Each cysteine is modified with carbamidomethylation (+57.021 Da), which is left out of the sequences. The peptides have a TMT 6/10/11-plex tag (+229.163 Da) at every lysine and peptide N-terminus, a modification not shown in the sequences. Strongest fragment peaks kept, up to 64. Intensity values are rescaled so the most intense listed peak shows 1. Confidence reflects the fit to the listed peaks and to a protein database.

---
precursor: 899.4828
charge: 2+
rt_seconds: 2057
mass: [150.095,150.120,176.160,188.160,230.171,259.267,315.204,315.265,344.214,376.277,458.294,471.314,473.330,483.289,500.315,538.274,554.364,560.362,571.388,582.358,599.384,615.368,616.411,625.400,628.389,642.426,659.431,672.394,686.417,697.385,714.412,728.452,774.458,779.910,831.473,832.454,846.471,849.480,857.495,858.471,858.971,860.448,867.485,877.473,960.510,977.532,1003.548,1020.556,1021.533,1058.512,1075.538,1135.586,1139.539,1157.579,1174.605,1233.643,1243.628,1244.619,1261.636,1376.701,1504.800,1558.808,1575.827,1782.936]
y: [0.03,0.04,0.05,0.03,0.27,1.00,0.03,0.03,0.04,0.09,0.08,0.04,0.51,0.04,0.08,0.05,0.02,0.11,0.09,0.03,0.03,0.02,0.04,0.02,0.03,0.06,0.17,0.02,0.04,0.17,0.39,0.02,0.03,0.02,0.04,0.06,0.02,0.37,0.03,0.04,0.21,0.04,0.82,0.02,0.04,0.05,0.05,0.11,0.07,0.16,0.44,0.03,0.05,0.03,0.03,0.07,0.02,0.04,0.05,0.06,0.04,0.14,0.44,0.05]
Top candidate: NRVDYM[Oxidation]DVSPK
P(correct): 99%
Modified residues: oxidation on M6
Chemical formula: C72[13C]8H130N18[15N]2O24S
Monoisotopic mass: 1796.9497 Da
Cleavages seen: 10 of 10
Protein: DNA-directed RNA polymerase subunit beta (rpoB, P37870)
Position in protein: 606-616
Organism: Bacillus subtilis
Stretches of unproven order: none
What each peak is: 230.171: intact tag | 344.214: b1 | 376.277: y1 | 473.330: y2 | 483.289: b2-NH3 | 500.315: b2 | 560.362: y3 | 571.388: a3 | 582.358: b3-NH3 | 599.384: b3 | 659.431: y4 | 686.417: a4 | 697.385: b4-NH3 | 714.412: b4 | 774.458: y5 | 849.480: a5 | 857.495: y6-CH4SO | 860.448: b5-NH3 | 867.485: precursor-CH4SO++ | 877.473: b5 | 960.510: b6-CH4SO | 1020.556: y7-CH4SO | 1075.538: b7-CH4SO | 1135.586: y8-CH4SO | 1139.539: b7 | 1174.605: b8-CH4SO | 1261.636: b9-CH4SO

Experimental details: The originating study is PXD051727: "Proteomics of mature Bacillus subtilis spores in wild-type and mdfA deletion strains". Sample from Bacillus subtilis PY79. Sample details: strain: PY79; material: mature spores; extract: high pH reversed-phase peptide fraction; fraction: 3. Enzyme used for proteolysis: trypsin. Measured on Orbitrap Fusion.